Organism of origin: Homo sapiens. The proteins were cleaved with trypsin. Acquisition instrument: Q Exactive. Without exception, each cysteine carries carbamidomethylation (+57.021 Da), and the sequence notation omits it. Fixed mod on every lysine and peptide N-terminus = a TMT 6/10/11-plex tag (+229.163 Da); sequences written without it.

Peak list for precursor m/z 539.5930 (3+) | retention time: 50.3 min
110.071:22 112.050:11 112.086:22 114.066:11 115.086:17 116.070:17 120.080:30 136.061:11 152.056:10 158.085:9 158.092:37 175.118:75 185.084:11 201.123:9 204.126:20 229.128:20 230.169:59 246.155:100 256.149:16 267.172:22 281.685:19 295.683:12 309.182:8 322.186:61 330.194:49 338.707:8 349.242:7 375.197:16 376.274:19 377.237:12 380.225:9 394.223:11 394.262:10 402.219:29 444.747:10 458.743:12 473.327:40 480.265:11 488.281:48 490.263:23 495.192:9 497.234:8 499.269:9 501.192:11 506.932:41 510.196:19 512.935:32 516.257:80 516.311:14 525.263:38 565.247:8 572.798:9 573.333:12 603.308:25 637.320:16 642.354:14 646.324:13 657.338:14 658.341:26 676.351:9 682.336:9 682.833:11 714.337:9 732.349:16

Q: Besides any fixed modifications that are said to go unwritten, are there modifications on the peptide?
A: Yes. Mods: phosphorylation on S4.

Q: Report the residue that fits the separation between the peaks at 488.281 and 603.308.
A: The gap amounts to 115.027; the matching residue is aspartate (D) at residue mass 115.027.

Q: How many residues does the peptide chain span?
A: A total of 11 residues.

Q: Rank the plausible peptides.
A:
  FRGS(ph)QEDLEAR 0.99

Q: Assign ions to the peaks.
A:
112.086  immonium R-NH3
120.080  immonium F
158.092  y1-NH3
175.118  y1
229.128  y2-NH3
230.169  intact tag
246.155  y2
267.172  b2++
295.683  b3++
330.194  b4-H3PO4++
349.242  a1
375.197  y3
377.237  b1
394.223  b5-H3PO4++
458.743  b6-H3PO4++
488.281  y4
506.932  precursor-H3PO4+++
516.257  b7-H3PO4++
516.311  b2-NH3
565.247  b7++
572.798  b8-H3PO4++
573.333  b3-NH3
603.308  y5
637.320  b9-H3PO4++
714.337  y6-H2O
732.349  y6

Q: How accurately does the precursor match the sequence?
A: From the calculated m/z, 539.5926, an error of +0.8 ppm follows.